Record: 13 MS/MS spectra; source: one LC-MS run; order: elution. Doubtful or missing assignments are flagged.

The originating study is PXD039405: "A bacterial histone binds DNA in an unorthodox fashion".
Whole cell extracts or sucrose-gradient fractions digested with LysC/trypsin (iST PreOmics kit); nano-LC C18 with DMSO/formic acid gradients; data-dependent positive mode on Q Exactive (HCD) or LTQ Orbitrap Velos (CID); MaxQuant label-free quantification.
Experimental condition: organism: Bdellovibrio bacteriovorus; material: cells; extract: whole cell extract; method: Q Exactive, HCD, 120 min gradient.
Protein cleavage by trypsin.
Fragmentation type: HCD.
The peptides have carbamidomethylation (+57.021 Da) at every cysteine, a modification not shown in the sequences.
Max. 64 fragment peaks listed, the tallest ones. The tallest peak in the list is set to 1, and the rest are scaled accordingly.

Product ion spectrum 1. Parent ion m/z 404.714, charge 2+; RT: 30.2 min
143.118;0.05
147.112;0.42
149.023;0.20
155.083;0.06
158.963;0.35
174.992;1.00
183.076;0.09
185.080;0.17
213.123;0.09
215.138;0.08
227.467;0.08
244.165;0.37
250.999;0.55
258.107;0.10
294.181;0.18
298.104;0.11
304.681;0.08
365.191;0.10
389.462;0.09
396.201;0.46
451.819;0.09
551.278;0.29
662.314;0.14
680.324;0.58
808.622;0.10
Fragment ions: 147.112 y1; 294.181 y2; 551.278 y5; 680.324 y6; 662.314 b6; 396.201 precursor-17^2+; 258.107 internal GEA
Peptide matches:
* KEGEAFK: fair

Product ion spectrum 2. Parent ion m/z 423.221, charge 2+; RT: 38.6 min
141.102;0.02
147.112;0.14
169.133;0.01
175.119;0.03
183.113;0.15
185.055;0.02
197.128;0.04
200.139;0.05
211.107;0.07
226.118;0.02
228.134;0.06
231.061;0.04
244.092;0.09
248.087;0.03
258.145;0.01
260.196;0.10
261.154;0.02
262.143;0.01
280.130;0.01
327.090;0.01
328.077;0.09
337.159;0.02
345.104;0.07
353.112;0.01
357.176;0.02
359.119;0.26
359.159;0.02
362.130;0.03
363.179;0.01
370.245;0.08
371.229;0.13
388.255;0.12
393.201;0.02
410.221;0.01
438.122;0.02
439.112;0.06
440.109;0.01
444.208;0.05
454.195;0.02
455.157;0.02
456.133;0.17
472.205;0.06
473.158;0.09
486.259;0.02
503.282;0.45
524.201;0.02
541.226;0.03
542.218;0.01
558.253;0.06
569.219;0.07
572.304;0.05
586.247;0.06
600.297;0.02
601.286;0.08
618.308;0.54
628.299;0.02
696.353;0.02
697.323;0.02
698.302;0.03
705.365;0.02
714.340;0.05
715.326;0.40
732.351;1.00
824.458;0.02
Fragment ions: 147.112 y1; 618.308 y5; 732.351 y6; 228.134 b2; 258.145 y2-18; 600.297 y5-18; 601.286 y5-17; 714.340 y6-18; 715.326 y6-17; 211.107 b2-17; 200.139 a2; 244.092 internal NE; 472.205 internal VNEE
Peptide matches:
* INVNEEK: tentative
* LNESTGPK: speculative
More than one peptide fits the precursor and some of the fragments.

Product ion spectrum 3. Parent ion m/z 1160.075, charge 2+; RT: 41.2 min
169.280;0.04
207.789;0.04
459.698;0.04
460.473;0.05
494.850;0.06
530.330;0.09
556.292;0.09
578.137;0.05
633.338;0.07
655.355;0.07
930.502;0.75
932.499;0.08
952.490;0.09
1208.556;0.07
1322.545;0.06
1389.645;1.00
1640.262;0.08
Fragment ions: no assignments
Peptide matches: not identified

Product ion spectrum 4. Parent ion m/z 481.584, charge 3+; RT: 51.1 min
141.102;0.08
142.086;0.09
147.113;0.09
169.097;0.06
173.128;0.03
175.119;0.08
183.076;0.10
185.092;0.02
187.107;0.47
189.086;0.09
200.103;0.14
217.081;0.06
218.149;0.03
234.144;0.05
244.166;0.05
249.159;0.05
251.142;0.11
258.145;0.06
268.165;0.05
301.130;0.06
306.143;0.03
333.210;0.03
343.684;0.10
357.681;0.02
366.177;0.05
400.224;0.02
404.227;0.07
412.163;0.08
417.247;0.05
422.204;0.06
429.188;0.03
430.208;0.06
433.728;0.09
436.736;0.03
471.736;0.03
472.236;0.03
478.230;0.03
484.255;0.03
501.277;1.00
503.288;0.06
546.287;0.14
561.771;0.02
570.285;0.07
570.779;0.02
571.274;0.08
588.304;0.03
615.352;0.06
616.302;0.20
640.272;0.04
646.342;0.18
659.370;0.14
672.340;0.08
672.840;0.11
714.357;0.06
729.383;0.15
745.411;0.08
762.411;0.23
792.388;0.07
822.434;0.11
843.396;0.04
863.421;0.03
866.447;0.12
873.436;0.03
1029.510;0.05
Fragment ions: no assignments
Peptide matches: unassigned

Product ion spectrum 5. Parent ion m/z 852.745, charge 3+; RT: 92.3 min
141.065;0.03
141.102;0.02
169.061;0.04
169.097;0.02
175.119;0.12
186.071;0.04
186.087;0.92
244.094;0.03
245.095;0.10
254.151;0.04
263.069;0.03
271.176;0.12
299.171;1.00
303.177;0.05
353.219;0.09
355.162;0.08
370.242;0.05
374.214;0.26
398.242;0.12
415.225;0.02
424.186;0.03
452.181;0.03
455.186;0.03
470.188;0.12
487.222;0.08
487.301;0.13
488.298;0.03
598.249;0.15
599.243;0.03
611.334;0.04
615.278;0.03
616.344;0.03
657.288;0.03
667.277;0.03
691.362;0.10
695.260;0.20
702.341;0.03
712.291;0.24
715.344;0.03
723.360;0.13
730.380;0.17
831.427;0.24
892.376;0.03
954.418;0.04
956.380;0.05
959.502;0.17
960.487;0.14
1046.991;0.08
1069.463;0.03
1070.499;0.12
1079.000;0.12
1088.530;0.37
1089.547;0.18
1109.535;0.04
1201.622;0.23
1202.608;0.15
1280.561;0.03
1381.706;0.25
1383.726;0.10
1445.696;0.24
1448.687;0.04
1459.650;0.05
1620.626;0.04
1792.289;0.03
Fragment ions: no assignments
Peptide matches: unidentified

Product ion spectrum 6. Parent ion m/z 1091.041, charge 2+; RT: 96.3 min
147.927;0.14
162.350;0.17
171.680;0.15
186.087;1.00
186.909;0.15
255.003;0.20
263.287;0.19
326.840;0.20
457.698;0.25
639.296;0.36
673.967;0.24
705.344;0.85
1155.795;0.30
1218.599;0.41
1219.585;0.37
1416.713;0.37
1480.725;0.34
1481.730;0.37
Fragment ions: no assignments
Peptide matches: unknown

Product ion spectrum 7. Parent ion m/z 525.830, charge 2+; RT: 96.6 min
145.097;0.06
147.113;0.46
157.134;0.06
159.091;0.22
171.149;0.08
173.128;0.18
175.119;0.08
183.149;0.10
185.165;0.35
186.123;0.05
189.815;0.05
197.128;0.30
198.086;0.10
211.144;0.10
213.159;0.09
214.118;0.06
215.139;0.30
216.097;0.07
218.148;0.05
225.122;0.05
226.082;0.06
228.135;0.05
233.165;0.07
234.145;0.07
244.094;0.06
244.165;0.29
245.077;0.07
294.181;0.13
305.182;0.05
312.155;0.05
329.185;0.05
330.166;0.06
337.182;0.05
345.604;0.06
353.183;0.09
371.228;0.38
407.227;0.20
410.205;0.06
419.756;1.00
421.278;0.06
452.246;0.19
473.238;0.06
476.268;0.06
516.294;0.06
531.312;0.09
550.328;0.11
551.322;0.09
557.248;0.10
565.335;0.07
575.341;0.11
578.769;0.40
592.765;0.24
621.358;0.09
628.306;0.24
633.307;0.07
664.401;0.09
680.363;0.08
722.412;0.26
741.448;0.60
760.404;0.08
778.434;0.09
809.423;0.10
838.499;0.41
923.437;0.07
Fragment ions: 147.113 y1; 218.148 y2; 531.312 y5; 741.448 y7; 371.228 y7^2+; 838.499 y8; 419.756 y8^2+; 213.159 b2; 185.165 a2; 294.181 internal VPP; 421.278 internal PPLI; 621.358 internal PPLIEA
Peptide matches:
* LVPPLIEAAK: speculative

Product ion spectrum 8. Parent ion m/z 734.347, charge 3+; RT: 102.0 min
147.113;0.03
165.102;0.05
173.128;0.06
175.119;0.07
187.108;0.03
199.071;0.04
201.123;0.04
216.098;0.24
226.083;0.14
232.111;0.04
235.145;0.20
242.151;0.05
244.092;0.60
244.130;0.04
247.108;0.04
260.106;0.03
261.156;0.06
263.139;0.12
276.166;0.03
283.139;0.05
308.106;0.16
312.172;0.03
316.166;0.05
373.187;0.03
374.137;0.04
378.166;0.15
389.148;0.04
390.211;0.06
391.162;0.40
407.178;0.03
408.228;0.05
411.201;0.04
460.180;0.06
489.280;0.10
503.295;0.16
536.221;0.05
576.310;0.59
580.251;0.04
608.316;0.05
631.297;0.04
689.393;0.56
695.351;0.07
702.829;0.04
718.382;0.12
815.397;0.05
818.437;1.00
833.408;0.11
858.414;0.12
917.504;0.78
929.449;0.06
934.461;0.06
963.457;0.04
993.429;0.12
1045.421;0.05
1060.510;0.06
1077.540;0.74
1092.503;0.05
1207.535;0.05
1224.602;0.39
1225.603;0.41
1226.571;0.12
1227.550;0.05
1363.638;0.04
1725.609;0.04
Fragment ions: no assignments
Peptide matches: no confident match

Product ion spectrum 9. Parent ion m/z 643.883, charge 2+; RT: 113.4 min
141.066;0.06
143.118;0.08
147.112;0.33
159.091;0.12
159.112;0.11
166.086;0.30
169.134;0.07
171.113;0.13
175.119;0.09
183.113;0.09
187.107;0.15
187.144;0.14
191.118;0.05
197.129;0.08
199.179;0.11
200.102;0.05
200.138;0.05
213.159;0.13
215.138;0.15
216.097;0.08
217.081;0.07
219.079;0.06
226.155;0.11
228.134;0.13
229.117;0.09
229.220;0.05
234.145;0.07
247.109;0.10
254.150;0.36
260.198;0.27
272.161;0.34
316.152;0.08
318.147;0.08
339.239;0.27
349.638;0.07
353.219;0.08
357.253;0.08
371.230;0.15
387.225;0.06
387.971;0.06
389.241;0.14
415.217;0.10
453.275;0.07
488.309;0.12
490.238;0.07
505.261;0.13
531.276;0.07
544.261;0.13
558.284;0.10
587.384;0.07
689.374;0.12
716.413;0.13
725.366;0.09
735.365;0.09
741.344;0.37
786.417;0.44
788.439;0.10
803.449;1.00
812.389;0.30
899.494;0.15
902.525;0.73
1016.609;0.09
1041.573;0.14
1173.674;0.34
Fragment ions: no assignments
Peptide matches: not identified

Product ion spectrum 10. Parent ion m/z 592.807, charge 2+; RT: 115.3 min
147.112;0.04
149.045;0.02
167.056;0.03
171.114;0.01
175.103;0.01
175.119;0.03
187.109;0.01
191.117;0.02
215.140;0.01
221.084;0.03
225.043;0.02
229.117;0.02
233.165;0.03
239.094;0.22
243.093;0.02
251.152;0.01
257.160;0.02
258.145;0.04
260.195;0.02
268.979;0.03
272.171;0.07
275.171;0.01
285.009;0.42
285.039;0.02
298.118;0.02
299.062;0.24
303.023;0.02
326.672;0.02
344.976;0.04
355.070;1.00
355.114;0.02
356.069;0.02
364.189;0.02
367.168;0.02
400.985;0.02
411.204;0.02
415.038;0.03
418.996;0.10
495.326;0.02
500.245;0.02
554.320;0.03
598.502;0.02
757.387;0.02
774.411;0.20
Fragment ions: 147.112 y1; 275.171 y2; 774.411 y7; 298.118 b2; 411.204 b3; 257.160 y2-18; 258.145 y2-17; 757.387 y7-17
Peptide matches:
* [Gln->pyro-Glu]-QWLGSQNLQK: tentative

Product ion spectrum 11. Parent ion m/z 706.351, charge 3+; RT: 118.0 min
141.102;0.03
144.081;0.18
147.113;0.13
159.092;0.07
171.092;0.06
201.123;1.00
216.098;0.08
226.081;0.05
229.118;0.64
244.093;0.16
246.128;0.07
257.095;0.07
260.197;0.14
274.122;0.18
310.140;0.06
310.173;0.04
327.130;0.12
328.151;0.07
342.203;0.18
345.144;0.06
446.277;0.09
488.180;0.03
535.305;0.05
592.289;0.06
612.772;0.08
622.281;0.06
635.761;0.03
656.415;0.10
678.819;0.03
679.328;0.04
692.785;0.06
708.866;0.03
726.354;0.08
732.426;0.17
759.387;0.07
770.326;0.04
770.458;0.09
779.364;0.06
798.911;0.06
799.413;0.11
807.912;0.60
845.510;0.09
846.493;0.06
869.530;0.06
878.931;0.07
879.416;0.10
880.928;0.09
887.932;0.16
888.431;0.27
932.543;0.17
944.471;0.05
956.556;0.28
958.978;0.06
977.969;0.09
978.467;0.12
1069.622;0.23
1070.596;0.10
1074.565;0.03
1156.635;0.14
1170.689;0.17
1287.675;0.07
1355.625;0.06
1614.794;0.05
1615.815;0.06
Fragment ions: no assignments
Peptide matches: none found

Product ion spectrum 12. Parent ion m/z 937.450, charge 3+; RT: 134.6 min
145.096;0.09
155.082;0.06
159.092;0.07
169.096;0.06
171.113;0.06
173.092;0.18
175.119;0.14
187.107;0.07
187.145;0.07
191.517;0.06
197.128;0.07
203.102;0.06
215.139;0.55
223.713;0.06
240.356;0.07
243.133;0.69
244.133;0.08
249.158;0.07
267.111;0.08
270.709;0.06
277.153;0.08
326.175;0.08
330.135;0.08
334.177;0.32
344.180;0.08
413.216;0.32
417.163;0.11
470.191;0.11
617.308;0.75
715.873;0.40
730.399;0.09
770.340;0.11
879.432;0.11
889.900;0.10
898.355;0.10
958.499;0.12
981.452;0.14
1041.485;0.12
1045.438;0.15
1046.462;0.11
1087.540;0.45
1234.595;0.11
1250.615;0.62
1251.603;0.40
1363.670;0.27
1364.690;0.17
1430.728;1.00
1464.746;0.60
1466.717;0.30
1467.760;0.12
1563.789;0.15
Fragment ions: 413.216 y3; 617.308 y5; 730.399 y6; 958.499 y8; 1087.540 y9; 1250.615 y10; 1363.670 y11; 1464.746 y12; 1563.789 y13; 243.133 b2; 344.180 b3; 326.175 b3-18; 215.139 a2; 145.096 internal TA-28; 155.082 internal TA-18; 171.113 internal AV; 173.092 internal TA; 249.158 internal LY-28; 267.111 internal HE; 277.153 internal LY; 417.163 internal TAED
Peptide matches:
* LETAEDAEETSAVTLYEDLIGFHEK: good

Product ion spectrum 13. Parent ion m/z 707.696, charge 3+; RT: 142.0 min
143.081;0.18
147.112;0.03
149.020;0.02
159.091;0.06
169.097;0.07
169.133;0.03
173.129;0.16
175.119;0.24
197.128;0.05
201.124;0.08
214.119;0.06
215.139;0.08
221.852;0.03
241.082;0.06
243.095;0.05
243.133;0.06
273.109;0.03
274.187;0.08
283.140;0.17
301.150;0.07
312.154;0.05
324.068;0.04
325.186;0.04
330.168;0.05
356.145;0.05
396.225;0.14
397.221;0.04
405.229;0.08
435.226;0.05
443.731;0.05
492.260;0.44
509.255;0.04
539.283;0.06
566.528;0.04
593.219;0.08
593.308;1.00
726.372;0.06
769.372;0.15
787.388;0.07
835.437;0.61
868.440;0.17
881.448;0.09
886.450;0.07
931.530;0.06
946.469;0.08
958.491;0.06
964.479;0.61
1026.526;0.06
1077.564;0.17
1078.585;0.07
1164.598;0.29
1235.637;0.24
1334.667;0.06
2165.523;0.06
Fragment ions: no assignments
Peptide matches: unknown